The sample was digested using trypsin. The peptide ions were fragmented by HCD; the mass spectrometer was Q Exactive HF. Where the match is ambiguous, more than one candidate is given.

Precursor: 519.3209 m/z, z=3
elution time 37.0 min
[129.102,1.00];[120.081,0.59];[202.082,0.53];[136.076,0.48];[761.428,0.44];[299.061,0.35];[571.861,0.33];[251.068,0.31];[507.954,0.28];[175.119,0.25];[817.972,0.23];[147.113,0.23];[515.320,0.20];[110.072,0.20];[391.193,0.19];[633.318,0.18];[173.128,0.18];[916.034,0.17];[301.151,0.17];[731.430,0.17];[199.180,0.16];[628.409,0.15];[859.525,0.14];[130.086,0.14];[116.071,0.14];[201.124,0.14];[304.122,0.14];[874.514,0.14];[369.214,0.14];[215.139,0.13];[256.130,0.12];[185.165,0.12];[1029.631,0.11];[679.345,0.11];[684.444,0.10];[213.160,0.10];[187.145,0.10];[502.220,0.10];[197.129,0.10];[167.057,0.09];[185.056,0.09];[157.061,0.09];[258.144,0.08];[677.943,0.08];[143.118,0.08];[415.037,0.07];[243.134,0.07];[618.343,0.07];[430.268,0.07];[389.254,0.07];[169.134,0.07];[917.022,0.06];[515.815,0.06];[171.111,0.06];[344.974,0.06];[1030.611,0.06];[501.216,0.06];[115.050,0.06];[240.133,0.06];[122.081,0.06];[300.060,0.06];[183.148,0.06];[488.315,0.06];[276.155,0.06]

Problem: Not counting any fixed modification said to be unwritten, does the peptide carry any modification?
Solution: No, there is none to report.

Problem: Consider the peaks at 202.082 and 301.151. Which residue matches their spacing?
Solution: Delta = 99.069; match: valine (V) (residue mass 99.068).

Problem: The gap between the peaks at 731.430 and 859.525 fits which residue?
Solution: That is a gap of 128.095, so it matches lysine (K) (residue mass 128.095).

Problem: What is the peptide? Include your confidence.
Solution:
#1 SNVLLGLKLQTLEK - confident

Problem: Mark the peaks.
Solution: y1 +K = 147.11 | y2 +E = 276.16 | y5 +QTL = 618.34 | y6 +L = 731.43 | y7 +K = 859.53 | y7++ = 430.27 | y9 +GL = 1029.63 | y9++ = 515.32 | y10++ +L = 571.86 | y11++ +L = 628.41 | y12++ +V = 677.94 | b2 +SN = 202.08 | b3 +V = 301.15 | y1-H2O = 129.10 | y1-NH3 = 130.09 | y2-H2O = 258.14 | b2-NH3 = 185.06

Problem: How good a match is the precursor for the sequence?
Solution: From the calculated m/z, 519.3188, an error of +4.1 ppm follows.

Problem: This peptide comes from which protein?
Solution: Glucosidase II subunit alpha (pdam_00017684, A0A3M6TBU7, Pocillopora damicornis), residues 119 to 132 (not unique: other genes encoding it, 1).

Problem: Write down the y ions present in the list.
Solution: y1, y2, y5, y6, y7, y9, y10, y11 and y12.

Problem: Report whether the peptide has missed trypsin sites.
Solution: 1, namely after K8.